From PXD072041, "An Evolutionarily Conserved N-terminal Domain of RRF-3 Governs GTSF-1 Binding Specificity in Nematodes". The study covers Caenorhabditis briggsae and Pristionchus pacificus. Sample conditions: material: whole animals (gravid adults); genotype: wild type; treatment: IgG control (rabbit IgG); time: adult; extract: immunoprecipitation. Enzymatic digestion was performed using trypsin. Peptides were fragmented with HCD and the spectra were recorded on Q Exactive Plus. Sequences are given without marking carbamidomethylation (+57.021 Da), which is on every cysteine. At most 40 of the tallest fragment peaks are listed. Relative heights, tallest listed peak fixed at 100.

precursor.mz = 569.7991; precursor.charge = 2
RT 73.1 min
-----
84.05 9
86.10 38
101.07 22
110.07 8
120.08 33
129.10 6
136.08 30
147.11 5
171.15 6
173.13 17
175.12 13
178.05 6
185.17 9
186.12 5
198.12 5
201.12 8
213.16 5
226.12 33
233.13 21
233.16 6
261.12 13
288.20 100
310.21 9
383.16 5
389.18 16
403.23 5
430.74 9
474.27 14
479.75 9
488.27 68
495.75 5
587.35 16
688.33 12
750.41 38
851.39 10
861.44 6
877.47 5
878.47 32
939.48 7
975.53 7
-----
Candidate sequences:
1. YPQYLADIR: high
Calculated mass: 1137.5819 Da
Share of listed intensity explained: 78%
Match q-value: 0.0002
Protein: Adenosylhomocysteinase (WBGene00098918, A0A454Y0T2)
Location: 143-151
Species: Pristionchus pacificus
Measured neutral mass: 1137.584 Da
Order not shown by the fragments: none
Annotated peaks: 288.20: y2, 488.27: y8²⁺, 86.10: Imm-L/I, 750.41: y6, 226.12: internal-PQ, 878.47: y7, 136.08: Imm-Y, 101.07: Imm-Q, 233.13: a2, 587.35: y5, 389.18: b3, 474.27: y4, 261.12: b2, 175.12: y1, 688.33: internal-PQYLAD, 851.39: b7, 479.75: y8-NH3²⁺, 84.05: Imm-Q-NH3, 430.74: y7-H2O²⁺, 975.53: y8, 861.44: y7-NH3, 198.12: internal-PQ-CO, 403.23: y3